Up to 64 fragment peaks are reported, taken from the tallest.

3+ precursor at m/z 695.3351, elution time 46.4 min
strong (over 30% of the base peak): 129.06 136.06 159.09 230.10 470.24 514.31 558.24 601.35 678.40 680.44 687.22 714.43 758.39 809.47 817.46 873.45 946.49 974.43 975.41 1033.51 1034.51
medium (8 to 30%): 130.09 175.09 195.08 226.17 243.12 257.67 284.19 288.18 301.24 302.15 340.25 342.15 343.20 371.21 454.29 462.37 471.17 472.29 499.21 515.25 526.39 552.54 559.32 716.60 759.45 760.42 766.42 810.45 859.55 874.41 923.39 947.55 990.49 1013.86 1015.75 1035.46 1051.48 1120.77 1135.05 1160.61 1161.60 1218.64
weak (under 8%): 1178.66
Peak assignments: 175.09 [y1]; 288.18 [y2]; 514.31 [y4]; 257.67 [y4^2+]; 601.35 [y5]; 301.24 [y5^2+]; 714.43 [y6]; 817.46 [y7]; 946.49 [y8]; 1033.51 [y9]; 1161.60 [y10]; 1013.86 [y17^2+]; 195.08 [b2]; 342.15 [b3]; 470.24 [b4]; 284.19 [b5^2+]; 680.44 [b6]; 809.47 [b7]; 923.39 [b8]; 462.37 [b8^2+]; 1051.48 [b9]; 526.39 [b9^2+]; 471.17 [b4 13C]; 515.25 [y4 13C]; 947.55 [y8 13C]; 1034.51 [y9 13C]
ID: GHFQPLENQSECLSPELR, 99%
Mods: none
Molecular formula: C89H138N26O30S
Cleavages seen: 16 of 17
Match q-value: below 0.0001
Precursor neutral mass: 2082.983 Da
Order not fixed by the main ion series: P15-E16

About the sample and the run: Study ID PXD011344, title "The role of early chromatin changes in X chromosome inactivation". Sample origin: Mus musculus. Recorded for this sample: strain: TX1072 female embryonic stem cell line or derived clone; material: embryonic stem cell nuclear extract; extract: anti-FLAG immunoprecipitation, on-bead digest. Digestion of the proteins employed trypsin. Spectra were recorded on Orbitrap Fusion using HCD fragmentation. Expect fragment mass errors of up to 0.5 m/z.